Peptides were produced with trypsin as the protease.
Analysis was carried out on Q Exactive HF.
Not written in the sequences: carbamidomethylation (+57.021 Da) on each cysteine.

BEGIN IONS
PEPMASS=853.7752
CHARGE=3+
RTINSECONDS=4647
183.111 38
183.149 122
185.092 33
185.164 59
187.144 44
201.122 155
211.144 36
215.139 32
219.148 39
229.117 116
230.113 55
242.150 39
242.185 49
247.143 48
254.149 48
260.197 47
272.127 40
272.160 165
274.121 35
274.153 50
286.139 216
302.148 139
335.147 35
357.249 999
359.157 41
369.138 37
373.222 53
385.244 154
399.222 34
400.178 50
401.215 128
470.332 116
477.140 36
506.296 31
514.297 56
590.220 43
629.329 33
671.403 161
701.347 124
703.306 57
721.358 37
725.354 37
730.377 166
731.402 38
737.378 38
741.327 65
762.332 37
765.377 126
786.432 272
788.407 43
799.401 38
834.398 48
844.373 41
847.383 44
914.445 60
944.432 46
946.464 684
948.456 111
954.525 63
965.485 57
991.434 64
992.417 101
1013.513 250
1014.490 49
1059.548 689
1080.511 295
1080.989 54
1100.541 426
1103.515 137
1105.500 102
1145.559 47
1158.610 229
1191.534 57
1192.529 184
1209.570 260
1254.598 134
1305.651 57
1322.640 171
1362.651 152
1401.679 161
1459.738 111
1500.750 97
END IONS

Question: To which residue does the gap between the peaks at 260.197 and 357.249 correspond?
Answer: The step is 97.052; proline (P) has residue mass 97.053 and matches it.

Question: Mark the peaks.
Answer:
260.197  y2
357.249  y3
470.332  y4
671.403  y6
786.432  y7
946.464  y8
1059.548  y9
1158.610  y10
1459.738  y13
730.377  y13^2
242.185  b2
914.445  b8
1013.513  b9
1100.541  b10
1254.598  b12
1401.679  b13
701.347  b13^2
1500.750  b14
765.377  y14-NH3^2
183.149  internal IP-CO
185.092  internal SP
211.144  internal IP
219.148  internal FV-CO
247.143  internal FV
274.121  internal LC
302.148  internal PGF
401.215  internal PGFV
477.140  internal CDSN
514.297  internal PGFVL

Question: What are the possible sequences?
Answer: LKGIEEEDVSPGFVLCDSNIPIK
ID confidence: firm
Other contenders: none close

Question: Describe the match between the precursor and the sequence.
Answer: We calculate m/z 853.7719, so the error is +3.9 ppm.

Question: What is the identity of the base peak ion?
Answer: m/z 357.249: y3, the last 3 residues (PIK), charge 1+.

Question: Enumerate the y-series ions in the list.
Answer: y2, y3, y4, y6, y7, y8, y9, y10 and y13.